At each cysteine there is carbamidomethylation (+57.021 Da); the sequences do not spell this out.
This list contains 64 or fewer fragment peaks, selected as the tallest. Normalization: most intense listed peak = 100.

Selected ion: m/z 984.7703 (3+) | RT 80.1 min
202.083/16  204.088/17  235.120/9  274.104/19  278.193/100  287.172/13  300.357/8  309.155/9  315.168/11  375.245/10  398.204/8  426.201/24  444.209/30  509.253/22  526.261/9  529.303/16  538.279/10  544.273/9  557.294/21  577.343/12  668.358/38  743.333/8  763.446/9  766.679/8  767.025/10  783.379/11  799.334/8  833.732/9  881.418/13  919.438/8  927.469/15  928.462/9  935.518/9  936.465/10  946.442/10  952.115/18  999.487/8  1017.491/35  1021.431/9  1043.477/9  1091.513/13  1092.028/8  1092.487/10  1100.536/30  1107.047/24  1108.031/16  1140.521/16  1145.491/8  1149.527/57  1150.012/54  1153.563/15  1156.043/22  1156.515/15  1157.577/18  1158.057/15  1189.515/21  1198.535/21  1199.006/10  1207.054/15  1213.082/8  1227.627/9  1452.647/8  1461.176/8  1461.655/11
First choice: SGGLQTPECLS(ph)R(+6)EGS(ph)PIPHDPEFGSK(+4) - highly likely
Chemical formula: C112[13C]6H182[2H]4N34O48P2S; Precursor mass error: +2.8 ppm; Matched intensity: 25%; Cleavages seen: 8 of 25; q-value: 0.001; Source protein: Forkhead box protein K1 (FOXK1, P85037); Protein positions: 431-456; Taxon: Homo sapiens; Order taken from the database: S1-G3, Q5-T6, P7-L10, S11-S15, P16-I17, P18-H19, P21-K26
Matched peaks: 668.358 -> y6 | 783.379 -> y7 +D | 1017.491 -> y9 +PH | 509.253 -> y9++ | 1227.627 -> y11 +PI | 202.083 -> b3 +SGG | 315.168 -> b4 +L | 544.273 -> b6 +QT | 1043.477 -> b10 | 999.487 -> y9-H2O | 1156.043 -> y20-H3PO4++ | 426.201 -> b5-NH3 | 526.261 -> b6-H2O | 1207.054 -> b22-H3PO4++ | 287.172 -> a4 | 952.115 -> precursor-H3PO4+++

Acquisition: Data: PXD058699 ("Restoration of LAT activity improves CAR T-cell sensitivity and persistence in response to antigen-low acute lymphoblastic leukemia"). The biological source of the sample is Homo sapiens. Conditions of this sample: strain: Jurkat (CD22BBz CAR clone) co-incubated with NALM6; material: cells; time: 15 min co-incubation; extract: phosphopeptides (TiO2 and Fe-NTA enrichment); fraction: high pH fraction 11. The protein sample was treated with trypsin for digestion. The measurements used Q Exactive HF-X as the mass spectrometer and HCD for fragmentation.